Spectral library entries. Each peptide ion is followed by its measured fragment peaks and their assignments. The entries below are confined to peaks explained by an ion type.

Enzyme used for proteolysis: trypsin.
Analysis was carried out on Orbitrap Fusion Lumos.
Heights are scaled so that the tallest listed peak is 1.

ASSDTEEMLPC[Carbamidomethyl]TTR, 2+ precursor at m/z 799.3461
131.081 : 0.06 "a2"
157.060 : 0.01 "SS-H2O internal"
159.076 : 0.06 "b2"
175.071 : 0.02 "SS internal"
175.118 : 0.08 "y1"
185.091 : 0.02 "TT-H2O internal"
199.071 : 0.02 "DT-H2O internal"
203.066 : 0.02 "SD internal"
203.102 : 0.05 "TT internal"
213.087 : 0.01 "TE-H2O internal"
217.081 : 0.03 "DT internal"
228.098 : 0.04 "b3-H2O"
231.096 : 0.06 "TE internal"
259.090 : 0.04 "EE internal"
276.165 : 0.03 "y2"
286.103 : 0.04 "SDT-H2O internal"
290.098 : 0.03 "SSD internal"
304.113 : 0.04 "SDT internal"
343.127 : 0.02 "b4-H2O"
360.137 : 0.05 "TEE internal"
377.214 : 0.03 "y3"
391.144 : 0.02 "SSDT internal"
462.185 : 0.03 "b5"
475.166 : 0.02 "DTEE internal"
491.183 : 0.02 "TEEM internal"
537.244 : 0.03 "y4"
573.217 : 0.02 "b6-H2O"
591.221 : 0.02 "b6"
617.269 : 0.11 "y5-NH3"
634.296 : 1.00 "y5"
702.260 : 0.03 "b7-H2O"
720.271 : 0.02 "b7"
730.357 : 0.02 "y6-NH3"
747.380 : 0.31 "y6"
878.418 : 0.39 "y7"
989.452 : 0.05 "y8-H2O"
1007.464 : 0.39 "y8"
1118.505 : 0.04 "y9-H2O"
1136.508 : 0.28 "y9"
1237.547 : 0.14 "y10"
1352.590 : 0.03 "y11"
1439.608 : 0.03 "y12"
Confidence: 99%

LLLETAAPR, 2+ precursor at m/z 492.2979
175.119 : 0.06 "y1"
199.180 : 0.63 "a2"
207.626 : 0.01 "y4++"
215.139 : 0.07 "LE-CO internal"
227.175 : 0.41 "b2"
243.133 : 0.08 "LE internal"
255.145 : 0.10 "y2-NH3"
272.172 : 0.07 "y2"
326.178 : 0.03 "y3-NH3"
340.259 : 0.03 "b3"
343.209 : 0.06 "y3"
356.218 : 0.02 "LLE internal"
370.207 : 0.04 "y7-H2O++"
414.246 : 0.13 "y4"
515.292 : 0.50 "y5"
626.327 : 0.10 "y6-H2O"
644.334 : 0.57 "y6"
757.418 : 1.00 "y7"
870.499 : 0.15 "y8"
Confidence: 99%